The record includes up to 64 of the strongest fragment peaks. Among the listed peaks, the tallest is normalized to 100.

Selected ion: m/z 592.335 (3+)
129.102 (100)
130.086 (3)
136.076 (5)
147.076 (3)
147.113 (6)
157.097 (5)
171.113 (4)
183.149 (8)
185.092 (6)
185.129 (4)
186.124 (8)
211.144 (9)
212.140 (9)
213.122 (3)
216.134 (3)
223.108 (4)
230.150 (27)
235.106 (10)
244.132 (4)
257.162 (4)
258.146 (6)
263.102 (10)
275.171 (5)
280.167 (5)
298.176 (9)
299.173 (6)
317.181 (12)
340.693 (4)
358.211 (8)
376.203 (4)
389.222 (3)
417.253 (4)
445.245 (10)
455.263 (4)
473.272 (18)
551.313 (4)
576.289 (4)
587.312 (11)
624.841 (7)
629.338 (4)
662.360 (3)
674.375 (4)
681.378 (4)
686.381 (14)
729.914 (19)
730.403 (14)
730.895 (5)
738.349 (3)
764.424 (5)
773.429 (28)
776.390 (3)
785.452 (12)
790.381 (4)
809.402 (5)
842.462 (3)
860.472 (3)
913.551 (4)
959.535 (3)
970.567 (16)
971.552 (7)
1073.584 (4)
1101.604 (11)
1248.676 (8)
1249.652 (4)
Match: TKSPLFMGKVVNPTQK
P(correct): 99%
Mods: none
Elemental formula: C80H135N21O22S
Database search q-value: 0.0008
Fragment matches: y1-18 (129.102); y1-17 (130.086); y1 (147.113); internal SP-28 (157.097); internal PL-28 (183.149); internal SP (185.092); internal GK (186.124); internal PL (211.144); b2-18 (212.140); b2-17 (213.122); internal KS (216.134); b2 (230.150); y2-18 (257.162); y2-17 (258.146); y2 (275.171); internal SPL-18 (280.167); internal SPL (298.176); b3-18 (299.173); b3 (317.181); y3-18 (358.211); internal SPLF (445.245); y4-18 (455.263); y4 (473.272); y10(2+) (551.313); y5 (587.312); y11(2+) (624.841); b6 (674.375); y12(2+) (681.378); y6 (686.381); y13(2+) (729.914); y14-18(2+) (764.424); y14(2+) (773.429); y7 (785.452); y8 (913.551); y9 (970.567); y10 (1101.604); y11 (1248.676)

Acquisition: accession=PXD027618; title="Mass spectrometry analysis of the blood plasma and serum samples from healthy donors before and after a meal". The sample analysed here came from Homo sapiens. Serum mixed with guanidine hydrochloride; peptides separated from proteins by 10 kDa ultrafiltration; desalted on C18 SPE; nano-LC-MS/MS on Q Exactive HF, label-free. Note that the peptides were measured with no protease digestion. Tandem mass spectra were obtained on Q Exactive HF.